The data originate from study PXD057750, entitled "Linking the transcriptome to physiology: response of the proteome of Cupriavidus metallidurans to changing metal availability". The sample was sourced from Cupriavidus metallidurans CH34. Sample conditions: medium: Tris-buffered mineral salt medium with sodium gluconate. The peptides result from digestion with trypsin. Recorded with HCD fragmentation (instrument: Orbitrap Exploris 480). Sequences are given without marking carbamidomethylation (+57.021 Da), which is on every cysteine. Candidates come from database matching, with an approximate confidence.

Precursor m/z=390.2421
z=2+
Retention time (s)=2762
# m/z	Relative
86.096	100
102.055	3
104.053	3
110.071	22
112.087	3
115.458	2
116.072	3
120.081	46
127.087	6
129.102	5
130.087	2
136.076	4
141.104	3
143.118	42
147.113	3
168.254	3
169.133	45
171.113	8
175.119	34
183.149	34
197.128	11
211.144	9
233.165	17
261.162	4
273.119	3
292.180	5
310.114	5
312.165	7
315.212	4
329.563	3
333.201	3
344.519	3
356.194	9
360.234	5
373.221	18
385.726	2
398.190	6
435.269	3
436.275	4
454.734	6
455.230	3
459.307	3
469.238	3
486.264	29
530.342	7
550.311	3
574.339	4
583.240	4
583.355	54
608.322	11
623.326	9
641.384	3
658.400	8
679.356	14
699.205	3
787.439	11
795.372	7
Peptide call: PVPLPTR (0.40)
Precursor neutral mass: 778.470 Da
Peak labels:
86.096 → imm. L/I
583.355 → y5
169.133 → a2
175.119 → y1
183.149 → int(PL-CO)
373.221 → y3
197.128 → b2
211.144 → int(PL)
356.194 → y3-NH3
292.180 → y5++
333.201 → y6-NH3++
112.087 → imm. R-NH3